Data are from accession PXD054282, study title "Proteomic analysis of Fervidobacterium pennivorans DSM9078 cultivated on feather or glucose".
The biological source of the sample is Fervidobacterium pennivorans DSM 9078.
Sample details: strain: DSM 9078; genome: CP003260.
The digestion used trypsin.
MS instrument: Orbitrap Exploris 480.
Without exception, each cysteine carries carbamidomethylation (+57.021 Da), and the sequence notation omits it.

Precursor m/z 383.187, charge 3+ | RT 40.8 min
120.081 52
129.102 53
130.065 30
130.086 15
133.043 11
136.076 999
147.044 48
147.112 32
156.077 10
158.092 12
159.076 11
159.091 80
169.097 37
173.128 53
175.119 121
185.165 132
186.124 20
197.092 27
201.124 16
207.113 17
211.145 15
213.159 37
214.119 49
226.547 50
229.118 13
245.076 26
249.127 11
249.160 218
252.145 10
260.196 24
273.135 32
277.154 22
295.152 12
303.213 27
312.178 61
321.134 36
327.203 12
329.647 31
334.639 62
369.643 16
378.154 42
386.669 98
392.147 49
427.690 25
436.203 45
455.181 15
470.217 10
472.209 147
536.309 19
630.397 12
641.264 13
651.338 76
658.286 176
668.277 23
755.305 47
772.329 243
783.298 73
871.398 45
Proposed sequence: YIVNWCHR (prob. 0.99)
Modifications: only the fixed ones | Molecular formula: C52H74N16O12S | Protein: Valine--tRNA ligase (valS, H9UBI1) | Location: 170-177 | Taxon: Fervidobacterium pennivorans | Measured neutral mass: 1146.539 Da | Order not fixed by the main ion series: Y1-I2
Peak identities: 136.076 imm. Y, 772.329 y5+, 249.160 a2+, 658.286 y4+, 472.209 y3+, 185.165 internal-IV-CO, 175.119 y1+, 386.669 y5++, 159.091 imm. W, 312.178 y2+, 214.119 internal-VN, 755.305 y5-NH3+, 871.398 y6+, 436.203 y6++, 378.154 y5-NH3++, 213.159 internal-IV, 321.134 y4-NH3++, 329.647 y4++, 427.690 y6-NH3++, 277.154 b2+, 186.124 internal-VN-CO, 455.181 y3-NH3+, 641.264 y4-NH3+, 158.092 y1-NH3+, 295.152 y2-NH3+, 327.203 internal-IVN, 133.043 imm. C(cam)